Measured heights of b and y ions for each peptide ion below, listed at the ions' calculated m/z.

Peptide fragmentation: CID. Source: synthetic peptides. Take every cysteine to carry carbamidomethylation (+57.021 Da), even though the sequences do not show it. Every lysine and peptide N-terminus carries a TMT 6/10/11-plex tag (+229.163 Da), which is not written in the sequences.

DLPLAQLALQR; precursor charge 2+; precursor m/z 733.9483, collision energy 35
303.178,1 y2
345.197,57 b1
416.262,2 y3
458.281,31 b2
487.299,5 y4
505.311,1 y9^2
555.334,5 b3
600.383,6 y5
668.418,24 b4
739.455,7 b5
799.478,11 y7
867.514,22 b6
912.562,6 y8
980.598,12 b7
1009.615,100 y9
1051.635,15 b8
1122.699,34 y10
1164.719,8 b9
1292.778,7 b10

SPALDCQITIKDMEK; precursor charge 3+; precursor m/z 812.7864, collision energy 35
317.202,14 b1
318.683,2 y3^2
376.276,21 y1
485.292,10 b3
505.318,6 y2
554.825,15 y5^2
598.376,10 b4
611.367,9 y6^2
636.359,48 y3
661.891,19 y7^2
713.403,46 b5
718.433,8 y8^2
751.386,23 y4
782.463,14 y9^2
843.487,17 b11^2
862.478,74 y10^2
873.434,6 b6
901.000,70 b12^2
919.991,18 y11^2
966.520,6 b13^2
976.534,13 y12^2
1001.492,13 b7
1012.052,5 y13^2
1031.042,17 b14^2
1060.578,100 y14^2
1108.644,17 y5
1114.576,7 b8
1215.624,4 b9
1221.728,6 y6
1322.775,10 y7
1328.708,3 b10
1435.859,2 y8

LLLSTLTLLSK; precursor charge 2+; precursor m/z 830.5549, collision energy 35
343.254,52 b1
376.276,94 y1
456.338,72 b2
463.308,96 y2
502.831,16 y7^2
546.347,8 y8^2
569.422,64 b3
576.392,100 y3
602.889,28 y9^2
656.454,30 b4
659.431,8 y10^2
689.476,58 y4
757.502,40 b5
790.524,92 y5
870.586,54 b6
903.608,42 y6
971.634,56 b7
1004.655,26 y7
1084.718,42 b8
1091.687,86 y8
1197.802,42 b9
1204.771,54 y9
1284.834,22 b10
1317.855,60 y10

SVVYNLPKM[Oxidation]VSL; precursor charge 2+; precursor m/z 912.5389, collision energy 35
317.202,21 b1
318.202,4 y3
416.271,44 b2
460.278,1 y6^2
515.339,66 b3
516.820,3 y7^2
655.373,5 y9^2
678.402,42 b4
680.424,53 b8^2
753.941,53 b9^2
792.445,100 b5
803.476,86 b10^2
822.496,6 y5
846.992,34 b11^2
905.529,14 b6
919.548,23 y6
1002.582,3 b7
1032.632,23 y7
1146.675,25 y8
1309.739,32 y9
1359.840,3 b8
1408.807,14 y10
1507.876,5 y11
1605.944,9 b10

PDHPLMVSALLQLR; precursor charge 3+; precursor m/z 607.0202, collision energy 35
175.119,1 y1
288.203,6 y2
290.158,5 b3^2
327.223,1 b1
338.684,11 b4^2
395.226,65 b5^2
400.753,1 y7^2
416.262,20 y3
442.250,33 b2
450.287,2 y8^2
460.747,100 b6^2
510.281,39 b7^2
515.807,3 y9^2
529.346,42 y4
553.797,15 b8^2
572.350,8 y10^2
579.309,91 b3
589.315,58 b9^2
620.876,20 y11^2
642.430,36 y5
645.858,36 b10^2
676.362,2 b4
689.405,6 y12^2
702.400,15 b11^2
713.467,33 y6
746.919,2 y13^2
766.429,15 b12^2
789.446,5 b5
800.499,71 y7
822.971,7 b13^2
899.567,38 y8
920.486,4 b6
1019.555,1 b7
1030.608,37 y9
1143.692,2 y10

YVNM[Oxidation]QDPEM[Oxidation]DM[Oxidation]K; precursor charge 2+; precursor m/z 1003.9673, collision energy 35
393.234,9 b1
492.302,14 b2
523.311,50 y2
606.345,9 b3
753.380,9 b4
785.373,9 y4
881.439,9 b5
996.466,100 b6
1011.469,55 y6
1126.496,9 y7
1222.561,14 b8
1484.624,50 b10
1515.633,9 y10
1614.701,5 y11

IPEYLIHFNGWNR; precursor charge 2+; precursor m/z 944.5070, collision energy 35
343.254,29 b1
475.241,2 y3
532.263,3 y4
548.324,1 b7^2
569.350,7 b3
646.306,6 y5
660.336,4 y10^2
678.879,1 b9^2
707.390,2 b10^2
724.857,2 y11^2
732.413,6 b4
773.383,31 y12^2
793.374,10 y6
800.430,2 b11^2
845.497,13 b5
857.451,4 b12^2
930.433,22 y7
958.581,8 b6
1043.517,14 y8
1095.640,5 b7
1156.601,8 y9
1242.708,3 b8
1319.664,12 y10
1356.751,2 b9
1448.707,1 y11
1545.760,100 y12
1713.895,3 b12

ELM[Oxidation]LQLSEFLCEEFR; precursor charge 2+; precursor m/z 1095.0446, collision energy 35
322.187,15 y2
359.213,47 b1
451.230,18 y3
472.297,35 b2
500.731,1 y7^2
580.273,12 y4
619.332,38 b3
732.416,29 b4
740.303,45 y5
853.387,52 y6
859.400,1 y13^2
860.475,52 b5
915.942,4 y14^2
973.559,67 b6
1000.456,82 y7
1060.591,16 b7
1129.498,29 y8
1189.634,33 b8
1216.530,100 y9
1329.614,81 y10
1336.702,24 b9
1449.786,21 b10
1457.673,53 y11
1570.757,45 y12
1717.792,14 y13
1738.859,15 b12
1830.876,16 y14
1867.902,18 b13

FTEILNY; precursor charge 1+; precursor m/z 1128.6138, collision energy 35
377.239,7 b1
478.286,9 b2
607.329,74 b3
720.413,90 b4
833.497,100 b5
947.540,75 b6

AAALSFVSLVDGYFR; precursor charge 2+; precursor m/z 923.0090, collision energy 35
301.207,10 b1
322.187,1 y2
372.244,17 b2
435.229,2 y7^2
443.282,30 b3
528.280,3 y9^2
542.272,100 y4
556.366,28 b4
601.814,3 y10^2
643.398,15 b5
657.299,9 y5
701.872,3 y12^2
737.390,2 y13^2
756.367,13 y6
772.909,24 y14^2
790.466,24 b6
869.452,23 y7
889.534,64 b7
956.484,55 y8
976.567,28 b8
1055.552,17 y9
1089.651,9 b9
1188.719,12 b10
1202.620,18 y10
1289.652,47 y11
1303.746,78 b11
1360.767,3 b12
1402.737,9 y12
1473.774,12 y13
1523.831,4 b13
1544.811,23 y14
1670.899,8 b14

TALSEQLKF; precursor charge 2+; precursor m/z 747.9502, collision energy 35
331.218,11 b1
402.255,20 b2
515.339,22 b3
523.344,25 y2
602.371,11 b4
636.428,16 y3
665.411,100 b8^2
731.414,16 b5
764.487,16 y4
859.472,24 b6
893.529,13 y5
972.556,20 b7
980.561,43 y6
1093.646,20 y7
1164.683,21 y8

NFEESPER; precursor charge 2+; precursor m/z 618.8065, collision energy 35
175.119,5 y1
244.627,2 y4^2
304.162,2 y2
344.213,19 b1
373.669,2 y6^2
401.214,10 y3
447.204,2 y7^2
488.246,100 y4
491.282,16 b2
620.324,1 b3
746.332,9 y6
749.367,96 b4
836.399,42 b5
893.400,16 y7
933.452,3 b6
1062.494,40 b7